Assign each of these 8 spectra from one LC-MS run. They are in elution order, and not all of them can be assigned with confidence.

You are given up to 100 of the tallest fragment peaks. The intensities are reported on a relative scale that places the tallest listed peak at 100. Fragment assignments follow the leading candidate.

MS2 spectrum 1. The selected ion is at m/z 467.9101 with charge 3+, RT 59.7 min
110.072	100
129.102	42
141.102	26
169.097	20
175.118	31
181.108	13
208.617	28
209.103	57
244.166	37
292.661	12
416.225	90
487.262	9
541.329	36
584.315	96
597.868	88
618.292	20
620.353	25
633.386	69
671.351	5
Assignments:
175.118	y1 +R
416.225	y4 +PGS
208.617	y4^2+
487.262	y5 +A
584.315	y6 +P
292.661	y6^2+
671.351	y7 +S
618.292	b5
Match: M[+15.9949]KLNDLSPAPGSR (0.99)
Modifications: oxidation on M1 | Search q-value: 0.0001 | Protein's organism: Pseudomonas putida | Residues the ladder does not order: M1-D5, P10-S12

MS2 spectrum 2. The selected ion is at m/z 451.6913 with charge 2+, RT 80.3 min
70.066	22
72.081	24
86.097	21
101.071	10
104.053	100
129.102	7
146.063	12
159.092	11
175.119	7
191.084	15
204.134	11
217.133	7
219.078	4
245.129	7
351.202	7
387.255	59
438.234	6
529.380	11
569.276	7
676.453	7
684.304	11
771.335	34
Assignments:
204.134	y2 +GK
351.202	y3 +F
438.234	y4 +S
569.276	y5 +M
684.304	y6 +D
771.335	y7 +S
219.078	b2 +MS
129.102	y1-18
191.084	a2
104.053	imm(M)
Match: MSDMSFGK (0.99)
Modifications: none | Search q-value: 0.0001 | Protein's organism: Pseudomonas putida | Residues the ladder does not order: G7-K8

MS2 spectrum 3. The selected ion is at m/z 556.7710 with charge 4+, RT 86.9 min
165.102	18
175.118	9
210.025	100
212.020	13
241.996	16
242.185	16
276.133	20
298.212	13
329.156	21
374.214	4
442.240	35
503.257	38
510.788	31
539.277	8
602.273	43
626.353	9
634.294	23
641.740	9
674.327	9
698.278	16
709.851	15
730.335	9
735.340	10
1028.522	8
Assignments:
175.118	y1 +R
374.214	y3 +QA
503.257	y4 +E
634.294	y5 +M
735.340	y6 +T
242.185	b2 +IK
674.327	b11^2+
709.851	b12^2+ +A
Match: IKGYHAHVYYDAATMEQAR (0.90)
Modifications: none | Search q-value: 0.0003 | Protein's organism: Pseudomonas putida | Residues the ladder does not order: I1-K2, G3-D11, Q17-A18

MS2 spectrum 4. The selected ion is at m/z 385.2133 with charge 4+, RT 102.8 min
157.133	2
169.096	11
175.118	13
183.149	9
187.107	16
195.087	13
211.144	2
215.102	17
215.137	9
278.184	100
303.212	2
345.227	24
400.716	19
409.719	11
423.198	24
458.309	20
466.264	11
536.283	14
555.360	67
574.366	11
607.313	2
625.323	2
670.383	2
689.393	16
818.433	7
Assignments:
175.118	y1 +R
303.212	y2 +K
574.366	y5 +GTI
689.393	y6 +D
818.433	y7 +E
409.719	y7^2+
466.264	y8^2+ +L
195.087	b2 +GH
423.198	b4 +LD
536.283	b5 +I
607.313	b6 +A
400.716	y7-18^2+
Match: GHLDIALEDGTIKR (0.50) or GHLDIALEDGTLKR (0.50)

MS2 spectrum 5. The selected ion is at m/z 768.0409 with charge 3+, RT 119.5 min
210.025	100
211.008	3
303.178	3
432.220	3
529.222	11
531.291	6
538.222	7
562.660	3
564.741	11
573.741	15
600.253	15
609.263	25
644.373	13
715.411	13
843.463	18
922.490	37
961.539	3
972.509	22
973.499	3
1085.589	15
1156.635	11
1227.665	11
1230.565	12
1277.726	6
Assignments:
303.178	y2 +QR
432.220	y3 +E
531.291	y4 +V
644.373	y5 +L
715.411	y6 +A
843.463	y7 +Q
972.509	y8 +E
1085.589	y9 +I
1156.635	y10 +A
1227.665	y11 +A
538.222	b9^2+
573.741	b10^2+ +A
609.263	b11^2+ +A
529.222	b9-18^2+
564.741	b10-18^2+
600.253	b11-18^2+
Match: EEHADEVHQAAIEQALVEQR (0.99)
Modifications: none | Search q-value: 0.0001 | Protein's organism: Pseudomonas putida | Residues the ladder does not order: E1-Q9, Q19-R20

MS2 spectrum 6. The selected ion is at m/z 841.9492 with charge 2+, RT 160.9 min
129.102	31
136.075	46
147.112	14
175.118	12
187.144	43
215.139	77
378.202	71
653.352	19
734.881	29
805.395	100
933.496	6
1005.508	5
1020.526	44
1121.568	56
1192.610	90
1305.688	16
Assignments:
175.118	y1 +R
805.395	y6
933.496	y7 +K
1020.526	y8 +S
1121.568	y9 +T
1192.610	y10 +A
1305.688	y11 +I
653.352	y11^2+
734.881	y12^2+ +Y
215.139	b2 +TL
378.202	b3 +Y
187.144	a2
136.075	imm(Y)
Match: TLYIATSKPWEFAR (0.99)
Modifications: none | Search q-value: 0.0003 | Protein's organism: Pseudomonas putida | Residues the ladder does not order: T1-L2, P9-A13

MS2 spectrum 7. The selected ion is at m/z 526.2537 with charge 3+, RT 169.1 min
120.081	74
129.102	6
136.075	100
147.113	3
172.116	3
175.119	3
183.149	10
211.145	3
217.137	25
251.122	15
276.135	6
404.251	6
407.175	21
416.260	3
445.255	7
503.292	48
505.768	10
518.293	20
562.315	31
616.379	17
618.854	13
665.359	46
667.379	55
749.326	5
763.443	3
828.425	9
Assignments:
147.113	y1 +K
404.251	y4 +GTV
518.293	y5 +N
665.359	y6 +F
828.425	y7 +Y
407.175	b3 +MFQ
749.326	b6 +VNE
129.102	y1-18
251.122	a2
276.135	internal FQ
120.081	imm(F)
136.075	imm(Y)
Match: MFQVNEYFNGTVK (0.99)
Modifications: none | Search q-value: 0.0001 | Protein's organism: Pseudomonas putida | Residues the ladder does not order: M1-Q3, V4-E6, G10-V12

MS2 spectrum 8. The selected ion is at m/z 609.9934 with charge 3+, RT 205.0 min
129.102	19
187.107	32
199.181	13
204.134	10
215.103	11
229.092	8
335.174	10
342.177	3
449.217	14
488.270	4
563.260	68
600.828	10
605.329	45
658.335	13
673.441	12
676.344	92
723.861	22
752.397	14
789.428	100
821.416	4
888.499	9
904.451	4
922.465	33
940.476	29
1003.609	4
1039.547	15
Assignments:
204.134	y2 +GK
335.174	y3 +M
449.217	y4 +N
563.260	y5 +N
676.344	y6 +I
789.428	y7 +L
888.499	y8 +V
605.329	b5
752.397	b6 +F
940.476	b8 +ST
1039.547	b9 +V
129.102	y1-18
187.107	y2-17
821.416	b7-18
922.465	b8-18
229.092	internal NN
342.177	internal INN
Match: KFDTLFSTVLINNMGK (0.99)
Modifications: none | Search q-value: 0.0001 | Protein's organism: Pseudomonas putida | Residues the ladder does not order: K1-L5, S7-T8, G15-K16

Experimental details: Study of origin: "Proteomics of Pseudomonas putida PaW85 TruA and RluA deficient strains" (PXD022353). Derived from Pseudomonas putida KT2440. The sample: strain: PaW85 (KT2440 isogenic); material: whole cells; genotype: truA deletion; medium: M9 glucose + casamino acids; time: mid-log phase. Enzyme used for proteolysis: trypsin. The experiment used LTQ Orbitrap XL as its mass spectrometer.